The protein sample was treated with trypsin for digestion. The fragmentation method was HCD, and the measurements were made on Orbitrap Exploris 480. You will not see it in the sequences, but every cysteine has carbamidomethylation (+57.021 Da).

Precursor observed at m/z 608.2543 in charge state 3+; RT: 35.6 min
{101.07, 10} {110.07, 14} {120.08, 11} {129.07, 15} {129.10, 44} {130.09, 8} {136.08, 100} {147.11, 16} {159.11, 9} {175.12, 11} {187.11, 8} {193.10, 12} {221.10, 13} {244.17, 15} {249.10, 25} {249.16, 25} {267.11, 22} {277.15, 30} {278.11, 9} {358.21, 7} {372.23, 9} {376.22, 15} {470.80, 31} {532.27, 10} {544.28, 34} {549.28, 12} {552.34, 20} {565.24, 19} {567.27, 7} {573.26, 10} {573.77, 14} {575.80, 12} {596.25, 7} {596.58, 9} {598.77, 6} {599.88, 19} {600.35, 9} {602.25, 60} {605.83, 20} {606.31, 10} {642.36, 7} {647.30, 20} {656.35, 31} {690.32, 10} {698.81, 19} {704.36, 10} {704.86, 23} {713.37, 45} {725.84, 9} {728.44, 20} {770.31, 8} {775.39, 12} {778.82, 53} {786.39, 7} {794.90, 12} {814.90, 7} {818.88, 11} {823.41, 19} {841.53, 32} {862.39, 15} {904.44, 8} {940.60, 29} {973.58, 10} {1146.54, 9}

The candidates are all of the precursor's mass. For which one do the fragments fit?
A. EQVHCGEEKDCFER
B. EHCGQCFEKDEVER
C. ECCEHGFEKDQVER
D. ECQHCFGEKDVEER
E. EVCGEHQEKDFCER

B, that is, EHCGQCFEKDEVER.

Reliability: 0.99
Marked peaks:
p-18(3+): 602.25
y12(2+): 778.82
b2-18: 249.10
b2: 267.11
y5: 647.30
y11(2+): 698.81
y13(3+): 565.24
immonium H: 110.07
y6: 775.39
y1: 175.12
immonium F: 120.08
immonium Q: 101.07
y4: 532.27
y12-17(2+): 770.31
y7: 904.44
Likely co-fragmented peptide: LYVINKKNPK, 2+, precursor 608.87. Ions: y1 147.11, y2 244.17, b2 277.15, y3 358.21, b3 376.22, y6 728.44, y7 841.53, y8 940.60, b8 973.58